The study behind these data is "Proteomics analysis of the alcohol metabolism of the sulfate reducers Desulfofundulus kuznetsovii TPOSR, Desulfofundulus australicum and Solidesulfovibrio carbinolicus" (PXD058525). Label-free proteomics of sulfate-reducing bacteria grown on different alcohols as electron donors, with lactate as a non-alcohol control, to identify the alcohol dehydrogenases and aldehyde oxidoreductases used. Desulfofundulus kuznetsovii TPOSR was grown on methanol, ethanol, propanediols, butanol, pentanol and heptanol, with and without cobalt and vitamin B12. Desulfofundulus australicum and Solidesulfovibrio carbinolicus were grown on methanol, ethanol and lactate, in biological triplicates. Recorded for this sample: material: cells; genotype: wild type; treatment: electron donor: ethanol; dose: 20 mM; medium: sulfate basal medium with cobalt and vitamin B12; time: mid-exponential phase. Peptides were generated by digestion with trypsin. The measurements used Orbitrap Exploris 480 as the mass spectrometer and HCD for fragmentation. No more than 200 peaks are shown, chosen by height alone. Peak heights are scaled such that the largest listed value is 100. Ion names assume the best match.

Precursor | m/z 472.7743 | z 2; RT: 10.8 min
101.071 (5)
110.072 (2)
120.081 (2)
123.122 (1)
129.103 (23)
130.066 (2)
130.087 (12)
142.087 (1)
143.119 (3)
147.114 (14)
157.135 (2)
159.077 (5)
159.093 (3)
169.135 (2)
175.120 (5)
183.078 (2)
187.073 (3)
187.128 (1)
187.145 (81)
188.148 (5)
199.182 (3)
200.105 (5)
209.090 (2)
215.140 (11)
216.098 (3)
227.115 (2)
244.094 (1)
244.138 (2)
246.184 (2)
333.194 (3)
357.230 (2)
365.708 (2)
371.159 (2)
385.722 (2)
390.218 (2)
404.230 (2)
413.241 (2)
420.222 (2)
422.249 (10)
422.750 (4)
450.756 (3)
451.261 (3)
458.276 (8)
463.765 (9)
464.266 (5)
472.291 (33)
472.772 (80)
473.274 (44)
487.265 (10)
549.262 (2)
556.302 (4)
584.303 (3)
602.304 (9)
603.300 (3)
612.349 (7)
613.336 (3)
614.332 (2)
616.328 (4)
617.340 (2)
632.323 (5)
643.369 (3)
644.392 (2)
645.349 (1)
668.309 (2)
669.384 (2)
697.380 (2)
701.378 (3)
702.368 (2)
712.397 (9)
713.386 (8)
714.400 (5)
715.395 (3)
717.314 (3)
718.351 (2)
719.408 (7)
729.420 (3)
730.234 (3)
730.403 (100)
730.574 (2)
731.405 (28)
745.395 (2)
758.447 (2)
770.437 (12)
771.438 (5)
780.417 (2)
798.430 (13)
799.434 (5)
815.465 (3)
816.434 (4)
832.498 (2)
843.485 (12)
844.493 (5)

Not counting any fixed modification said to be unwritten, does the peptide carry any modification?
No, there is none to report.

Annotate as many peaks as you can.
- 129.10: y1-H2O
- 130.09: y1-NH3
- 147.11: y1
- 159.09: imm W
- 187.15: a2
- 188.15: a2 iso1
- 215.14: b2
- 244.14: y4^2
- 333.19: y2
- 365.71: y6^2
- 390.22: y3
- 413.24: y7-H2O^2
- 422.25: y7^2
- 422.75: y7^2 iso1
- 458.28: b4
- 463.77: parent-H2O^2
- 464.27: parent-H2O^2 iso1
- 472.77: parent^2
- 473.27: parent^2 iso1
- 487.27: y4
- 612.35: b6
- 643.37: y5
- 712.40: y6-H2O
- 713.39: y6-NH3
- 730.40: y6
- 731.41: y6 iso1
- 770.44: a7
- 771.44: a7 iso1
- 780.42: b7-H2O
- 798.43: b7
- 799.43: b7 iso1
- 843.49: y7
- 844.49: y7 iso1

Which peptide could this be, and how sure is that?
1) TLSRPGWK - confident, 99%